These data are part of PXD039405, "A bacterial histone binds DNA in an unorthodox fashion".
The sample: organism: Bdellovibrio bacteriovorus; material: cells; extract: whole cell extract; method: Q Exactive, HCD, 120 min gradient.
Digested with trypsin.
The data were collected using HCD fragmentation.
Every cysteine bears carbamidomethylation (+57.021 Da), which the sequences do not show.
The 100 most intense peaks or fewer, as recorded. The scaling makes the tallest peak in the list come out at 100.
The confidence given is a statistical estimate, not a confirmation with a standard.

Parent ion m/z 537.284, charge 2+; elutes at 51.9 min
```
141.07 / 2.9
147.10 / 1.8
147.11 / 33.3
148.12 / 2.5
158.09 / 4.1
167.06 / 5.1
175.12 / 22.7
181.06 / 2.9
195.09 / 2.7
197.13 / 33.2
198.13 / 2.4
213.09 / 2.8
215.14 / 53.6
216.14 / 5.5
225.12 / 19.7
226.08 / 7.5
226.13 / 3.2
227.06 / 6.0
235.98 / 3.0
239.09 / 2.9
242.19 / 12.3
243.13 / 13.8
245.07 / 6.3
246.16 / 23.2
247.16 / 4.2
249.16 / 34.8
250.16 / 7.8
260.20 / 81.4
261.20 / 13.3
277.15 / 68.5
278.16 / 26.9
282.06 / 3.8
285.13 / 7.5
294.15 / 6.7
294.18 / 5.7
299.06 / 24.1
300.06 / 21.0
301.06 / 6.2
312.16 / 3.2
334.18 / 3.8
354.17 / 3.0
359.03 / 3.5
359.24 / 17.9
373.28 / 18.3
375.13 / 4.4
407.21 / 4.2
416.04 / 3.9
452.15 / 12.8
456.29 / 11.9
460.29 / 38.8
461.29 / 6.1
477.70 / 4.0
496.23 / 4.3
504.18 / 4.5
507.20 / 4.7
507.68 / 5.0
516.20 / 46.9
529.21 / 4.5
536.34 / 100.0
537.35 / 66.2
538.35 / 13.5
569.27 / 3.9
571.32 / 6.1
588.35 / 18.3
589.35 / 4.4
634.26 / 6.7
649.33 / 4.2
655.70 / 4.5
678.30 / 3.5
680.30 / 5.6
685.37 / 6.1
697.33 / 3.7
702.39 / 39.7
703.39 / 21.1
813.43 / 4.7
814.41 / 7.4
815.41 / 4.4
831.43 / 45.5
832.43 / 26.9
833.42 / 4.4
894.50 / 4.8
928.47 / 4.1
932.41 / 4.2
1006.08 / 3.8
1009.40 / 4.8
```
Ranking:
1. ELENQTLAR [99%]
Monoisotopic mass: 1072.5513 Da
Explained intensity: 32%
Cleavages seen: 7 of 8
Source protein: FHA domain-containing protein (B9G79_12875, A0A1Z3NAB8)
Organism: Bdellovibrio bacteriovorus
Measured neutral mass: 1072.553 Da
Order not fixed by the main ion series: E1-L2
Assigned peaks:
158.09	y1-17
175.12	y1
215.14	a2
216.14	a2 isotope
225.12	b2-18
226.13	b2-18 isotope
243.13	b2
246.16	y2
247.16	y2 isotope
354.17	b3-18
359.24	y3
460.29	y4
461.29	y4 isotope
571.32	y5-17
588.35	y5
589.35	y5 isotope
702.39	y6
703.39	y6 isotope
813.43	y7-18
814.41	y7-17
815.41	y7-17 isotope
831.43	y7
832.43	y7 isotope